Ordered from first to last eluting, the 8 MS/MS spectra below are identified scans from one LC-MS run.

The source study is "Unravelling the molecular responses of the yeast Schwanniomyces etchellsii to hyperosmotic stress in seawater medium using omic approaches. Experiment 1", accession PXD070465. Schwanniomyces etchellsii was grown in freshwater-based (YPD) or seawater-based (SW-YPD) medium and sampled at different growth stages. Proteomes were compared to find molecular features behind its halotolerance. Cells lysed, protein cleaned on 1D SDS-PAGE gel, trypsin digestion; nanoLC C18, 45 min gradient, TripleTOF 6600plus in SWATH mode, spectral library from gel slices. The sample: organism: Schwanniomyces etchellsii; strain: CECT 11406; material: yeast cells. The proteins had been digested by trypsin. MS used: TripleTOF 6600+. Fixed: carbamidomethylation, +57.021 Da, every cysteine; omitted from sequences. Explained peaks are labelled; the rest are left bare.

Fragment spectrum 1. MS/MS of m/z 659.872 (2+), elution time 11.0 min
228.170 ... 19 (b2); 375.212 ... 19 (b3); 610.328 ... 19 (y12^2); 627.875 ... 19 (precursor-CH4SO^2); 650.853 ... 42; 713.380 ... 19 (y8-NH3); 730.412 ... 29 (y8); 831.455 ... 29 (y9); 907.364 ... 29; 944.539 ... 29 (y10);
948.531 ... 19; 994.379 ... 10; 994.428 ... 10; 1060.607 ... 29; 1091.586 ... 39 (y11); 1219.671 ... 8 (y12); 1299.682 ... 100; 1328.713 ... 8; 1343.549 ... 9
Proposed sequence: VKM(ox)LTGDAVGIAK
Chance of being right: 90%
Elemental formula: C57H103N15O18S; Measured neutral mass: 1317.729 Da

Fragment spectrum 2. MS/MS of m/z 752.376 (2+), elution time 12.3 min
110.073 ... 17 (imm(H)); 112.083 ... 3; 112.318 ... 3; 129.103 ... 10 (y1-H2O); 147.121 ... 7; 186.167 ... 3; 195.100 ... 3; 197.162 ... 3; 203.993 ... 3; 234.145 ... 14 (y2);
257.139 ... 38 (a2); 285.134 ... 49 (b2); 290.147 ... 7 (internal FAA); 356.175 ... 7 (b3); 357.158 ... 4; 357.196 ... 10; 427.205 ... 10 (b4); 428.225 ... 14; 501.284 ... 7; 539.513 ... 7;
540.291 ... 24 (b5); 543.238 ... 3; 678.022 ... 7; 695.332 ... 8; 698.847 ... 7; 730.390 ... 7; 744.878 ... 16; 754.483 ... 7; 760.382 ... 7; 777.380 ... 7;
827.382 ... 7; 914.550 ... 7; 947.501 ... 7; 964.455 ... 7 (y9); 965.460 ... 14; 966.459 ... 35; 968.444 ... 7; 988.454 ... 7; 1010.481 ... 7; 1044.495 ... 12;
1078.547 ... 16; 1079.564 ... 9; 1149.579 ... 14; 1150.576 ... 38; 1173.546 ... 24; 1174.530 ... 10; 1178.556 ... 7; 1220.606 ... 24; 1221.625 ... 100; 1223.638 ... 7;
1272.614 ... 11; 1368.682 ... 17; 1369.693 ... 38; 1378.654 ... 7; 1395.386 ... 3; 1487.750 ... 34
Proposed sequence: HFAALSTNAEEVSK
Chance of being right: 90%
Elemental formula: C65H102N18O23; Measured neutral mass: 1502.737 Da

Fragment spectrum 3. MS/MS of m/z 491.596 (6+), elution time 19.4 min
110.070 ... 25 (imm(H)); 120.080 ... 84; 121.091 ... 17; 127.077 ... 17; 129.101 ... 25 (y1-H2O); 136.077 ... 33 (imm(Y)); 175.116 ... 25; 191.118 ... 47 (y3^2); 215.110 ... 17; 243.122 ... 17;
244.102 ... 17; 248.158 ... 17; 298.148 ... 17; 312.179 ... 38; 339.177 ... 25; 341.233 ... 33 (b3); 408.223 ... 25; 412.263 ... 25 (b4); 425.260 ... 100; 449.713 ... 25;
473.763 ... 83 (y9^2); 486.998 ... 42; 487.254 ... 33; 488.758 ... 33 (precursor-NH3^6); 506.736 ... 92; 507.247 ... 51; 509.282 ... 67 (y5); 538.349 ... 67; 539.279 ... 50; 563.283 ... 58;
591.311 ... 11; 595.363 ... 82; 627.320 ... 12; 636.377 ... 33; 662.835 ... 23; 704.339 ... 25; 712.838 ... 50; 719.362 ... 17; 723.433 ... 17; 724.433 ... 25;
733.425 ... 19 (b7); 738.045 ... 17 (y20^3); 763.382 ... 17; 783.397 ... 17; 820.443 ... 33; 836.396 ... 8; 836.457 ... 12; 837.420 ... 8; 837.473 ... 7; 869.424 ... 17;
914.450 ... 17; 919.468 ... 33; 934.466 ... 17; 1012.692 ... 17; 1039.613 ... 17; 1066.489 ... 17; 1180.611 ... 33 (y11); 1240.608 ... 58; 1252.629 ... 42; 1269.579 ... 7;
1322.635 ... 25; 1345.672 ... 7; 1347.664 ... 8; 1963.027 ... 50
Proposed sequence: RLAAPSHWMLDKLSGTYAPRPSAGPHK
Chance of being right: 90%
Elemental formula: C132H206N40O35S; Measured neutral mass: 2943.532 Da

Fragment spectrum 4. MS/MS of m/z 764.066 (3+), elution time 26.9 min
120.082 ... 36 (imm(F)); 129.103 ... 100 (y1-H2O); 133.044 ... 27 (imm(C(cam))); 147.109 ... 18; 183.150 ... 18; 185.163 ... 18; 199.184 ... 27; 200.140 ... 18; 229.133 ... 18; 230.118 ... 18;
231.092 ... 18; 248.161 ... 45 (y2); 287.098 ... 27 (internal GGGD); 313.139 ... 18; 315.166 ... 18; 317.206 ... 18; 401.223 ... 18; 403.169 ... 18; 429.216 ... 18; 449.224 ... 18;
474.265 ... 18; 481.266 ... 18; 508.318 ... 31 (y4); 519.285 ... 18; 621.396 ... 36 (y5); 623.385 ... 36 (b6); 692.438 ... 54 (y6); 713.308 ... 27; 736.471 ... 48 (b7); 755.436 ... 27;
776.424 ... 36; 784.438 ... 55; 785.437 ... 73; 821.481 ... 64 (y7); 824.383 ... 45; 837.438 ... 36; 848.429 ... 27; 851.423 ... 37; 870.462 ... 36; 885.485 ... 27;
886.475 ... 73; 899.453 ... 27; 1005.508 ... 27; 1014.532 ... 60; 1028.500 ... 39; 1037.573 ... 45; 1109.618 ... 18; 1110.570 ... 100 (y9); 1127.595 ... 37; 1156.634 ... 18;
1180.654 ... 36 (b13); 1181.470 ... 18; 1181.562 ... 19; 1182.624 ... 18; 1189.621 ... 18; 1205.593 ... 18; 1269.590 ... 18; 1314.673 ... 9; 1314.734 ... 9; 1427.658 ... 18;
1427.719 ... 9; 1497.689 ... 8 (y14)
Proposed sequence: NKPLAVIGGGDSACEEALFLTK
Chance of being right: 90%
Elemental formula: C100H164N26O33S; Measured neutral mass: 2289.176 Da

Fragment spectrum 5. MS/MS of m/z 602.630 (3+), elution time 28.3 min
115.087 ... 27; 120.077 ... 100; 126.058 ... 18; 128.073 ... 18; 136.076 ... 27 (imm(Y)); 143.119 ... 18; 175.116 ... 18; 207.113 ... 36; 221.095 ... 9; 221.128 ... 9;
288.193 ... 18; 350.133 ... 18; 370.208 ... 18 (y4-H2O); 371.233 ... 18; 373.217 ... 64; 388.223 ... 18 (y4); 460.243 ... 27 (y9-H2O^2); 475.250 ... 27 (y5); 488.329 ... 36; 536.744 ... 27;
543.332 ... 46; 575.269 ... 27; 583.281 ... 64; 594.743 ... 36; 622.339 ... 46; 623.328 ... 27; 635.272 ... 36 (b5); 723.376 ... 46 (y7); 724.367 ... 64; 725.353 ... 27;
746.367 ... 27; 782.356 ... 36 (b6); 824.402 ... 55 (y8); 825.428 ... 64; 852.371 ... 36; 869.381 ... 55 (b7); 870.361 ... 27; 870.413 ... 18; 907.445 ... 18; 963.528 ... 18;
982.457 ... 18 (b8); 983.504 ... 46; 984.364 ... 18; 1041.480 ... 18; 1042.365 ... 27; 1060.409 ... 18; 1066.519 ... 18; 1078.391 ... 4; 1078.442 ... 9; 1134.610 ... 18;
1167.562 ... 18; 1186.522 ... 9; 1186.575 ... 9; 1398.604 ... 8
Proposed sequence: (ac)-ADRYSFSLTTFSPSGK
Chance of being right: 90%
Elemental formula: C81H120N20O27; Measured neutral mass: 1804.868 Da

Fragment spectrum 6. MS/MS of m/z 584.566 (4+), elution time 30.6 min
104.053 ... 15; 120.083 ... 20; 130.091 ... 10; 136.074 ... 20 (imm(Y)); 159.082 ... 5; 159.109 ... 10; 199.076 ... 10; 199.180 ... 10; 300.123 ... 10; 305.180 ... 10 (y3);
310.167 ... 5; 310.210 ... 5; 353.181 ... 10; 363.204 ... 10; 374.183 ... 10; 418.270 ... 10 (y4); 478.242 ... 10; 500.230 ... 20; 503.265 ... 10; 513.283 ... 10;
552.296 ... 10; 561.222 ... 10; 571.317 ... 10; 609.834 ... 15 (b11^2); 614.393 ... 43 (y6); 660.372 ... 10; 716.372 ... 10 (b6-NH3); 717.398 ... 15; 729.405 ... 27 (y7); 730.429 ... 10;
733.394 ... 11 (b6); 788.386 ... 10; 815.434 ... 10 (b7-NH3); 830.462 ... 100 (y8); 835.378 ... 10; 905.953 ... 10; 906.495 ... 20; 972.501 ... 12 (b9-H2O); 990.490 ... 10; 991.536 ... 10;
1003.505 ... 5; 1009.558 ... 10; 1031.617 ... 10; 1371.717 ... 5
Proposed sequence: QKLEAYVASVESTVTDPVLSAK
Chance of being right: 90%
Elemental formula: C103H171N25O36; Measured neutral mass: 2334.235 Da

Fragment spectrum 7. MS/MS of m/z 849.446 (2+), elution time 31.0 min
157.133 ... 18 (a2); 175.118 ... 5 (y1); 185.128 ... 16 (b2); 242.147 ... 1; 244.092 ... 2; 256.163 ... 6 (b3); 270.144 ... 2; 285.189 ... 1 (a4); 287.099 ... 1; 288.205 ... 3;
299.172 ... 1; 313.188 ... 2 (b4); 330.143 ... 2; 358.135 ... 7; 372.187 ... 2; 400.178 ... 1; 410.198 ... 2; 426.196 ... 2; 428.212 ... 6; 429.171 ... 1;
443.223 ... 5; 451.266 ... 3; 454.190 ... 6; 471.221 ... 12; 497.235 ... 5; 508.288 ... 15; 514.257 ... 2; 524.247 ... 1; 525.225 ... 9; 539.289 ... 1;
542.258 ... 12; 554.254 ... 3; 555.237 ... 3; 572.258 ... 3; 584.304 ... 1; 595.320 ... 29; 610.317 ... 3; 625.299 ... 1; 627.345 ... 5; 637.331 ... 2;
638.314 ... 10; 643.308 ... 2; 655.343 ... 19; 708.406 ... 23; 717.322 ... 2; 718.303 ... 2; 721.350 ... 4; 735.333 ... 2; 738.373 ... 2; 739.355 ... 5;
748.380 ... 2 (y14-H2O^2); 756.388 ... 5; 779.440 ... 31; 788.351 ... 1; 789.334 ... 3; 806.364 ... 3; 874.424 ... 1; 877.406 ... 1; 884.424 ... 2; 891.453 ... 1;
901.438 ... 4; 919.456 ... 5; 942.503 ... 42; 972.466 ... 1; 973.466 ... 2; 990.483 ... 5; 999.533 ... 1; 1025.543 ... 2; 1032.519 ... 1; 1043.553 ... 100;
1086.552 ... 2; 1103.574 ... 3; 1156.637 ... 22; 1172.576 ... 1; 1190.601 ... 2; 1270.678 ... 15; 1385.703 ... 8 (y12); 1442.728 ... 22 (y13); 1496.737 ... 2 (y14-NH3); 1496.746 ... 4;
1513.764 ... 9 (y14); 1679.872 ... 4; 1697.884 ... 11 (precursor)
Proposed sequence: AIAGENITYALSGYVR
Chance of being right: 90%
Elemental formula: C76H120N20O24; Measured neutral mass: 1696.877 Da

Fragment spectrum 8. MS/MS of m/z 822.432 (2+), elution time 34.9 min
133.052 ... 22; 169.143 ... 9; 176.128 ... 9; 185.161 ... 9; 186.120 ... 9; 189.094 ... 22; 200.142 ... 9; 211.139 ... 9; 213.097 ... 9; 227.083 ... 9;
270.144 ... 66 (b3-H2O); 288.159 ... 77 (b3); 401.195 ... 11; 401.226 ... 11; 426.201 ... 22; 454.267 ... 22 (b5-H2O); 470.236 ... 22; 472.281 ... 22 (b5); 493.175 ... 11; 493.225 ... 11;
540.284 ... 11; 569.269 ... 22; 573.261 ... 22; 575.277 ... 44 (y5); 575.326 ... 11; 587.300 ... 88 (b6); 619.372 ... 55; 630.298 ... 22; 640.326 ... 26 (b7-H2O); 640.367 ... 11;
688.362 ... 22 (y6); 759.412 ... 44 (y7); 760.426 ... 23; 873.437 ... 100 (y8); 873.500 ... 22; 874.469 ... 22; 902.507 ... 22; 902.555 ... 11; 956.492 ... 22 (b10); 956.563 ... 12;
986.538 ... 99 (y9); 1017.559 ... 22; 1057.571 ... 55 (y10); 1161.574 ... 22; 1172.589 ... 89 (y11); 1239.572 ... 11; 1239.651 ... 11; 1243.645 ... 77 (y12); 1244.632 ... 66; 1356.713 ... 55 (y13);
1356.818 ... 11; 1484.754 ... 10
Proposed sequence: TSVLADALNAINNAEK
Chance of being right: 99%
Elemental formula: C69H118N20O26; Measured neutral mass: 1642.849 Da